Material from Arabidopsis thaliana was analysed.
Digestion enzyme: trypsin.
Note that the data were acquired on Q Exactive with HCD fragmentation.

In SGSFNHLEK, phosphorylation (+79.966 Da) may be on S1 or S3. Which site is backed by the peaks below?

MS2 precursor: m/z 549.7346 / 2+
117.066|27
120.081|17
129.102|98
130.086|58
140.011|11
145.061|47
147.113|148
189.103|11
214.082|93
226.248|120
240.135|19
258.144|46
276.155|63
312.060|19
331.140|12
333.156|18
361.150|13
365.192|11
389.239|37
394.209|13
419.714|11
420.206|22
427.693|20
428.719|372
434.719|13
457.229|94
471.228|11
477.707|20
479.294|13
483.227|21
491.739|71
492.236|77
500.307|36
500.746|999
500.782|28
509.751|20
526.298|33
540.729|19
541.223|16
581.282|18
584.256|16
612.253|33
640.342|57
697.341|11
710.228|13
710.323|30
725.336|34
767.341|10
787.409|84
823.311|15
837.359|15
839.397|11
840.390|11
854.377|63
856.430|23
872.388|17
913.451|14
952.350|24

The modified site is S3, giving SGS(+79.97)FNHLEK. Agreement with b2 at 145.061 and y7^2+ at 477.707 is found for S3 but not for S1.

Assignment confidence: 0.99
Fragment ions: y1 = 147.113, y2 = 276.155, y3 = 389.239, y4 = 526.298, y5 = 640.342, y6 = 787.409, y6^2+ = 394.209, y7^2+ = 477.707, b2 = 145.061, b3 = 312.060, b6 = 710.228, b7 = 823.311, b8 = 952.350, y1-H2O = 129.102, y1-NH3 = 130.086, y2-H2O = 258.144, y7-H3PO4 = 856.430, y7-H3PO4^2+ = 428.719, y8-H3PO4 = 913.451, y8-H3PO4^2+ = 457.229, b3-H3PO4 = 214.082, b4-H3PO4 = 361.150, b6-H3PO4 = 612.253, b7-H3PO4 = 725.336, b8-H3PO4 = 854.377, b8-H3PO4^2+ = 427.693, a2 = 117.066, precursor-H3PO4^2+ = 500.746, precursor-H2O^2+ = 540.729, precursor-NH3^2+ = 541.223, internal NHL = 365.192, F immonium = 120.081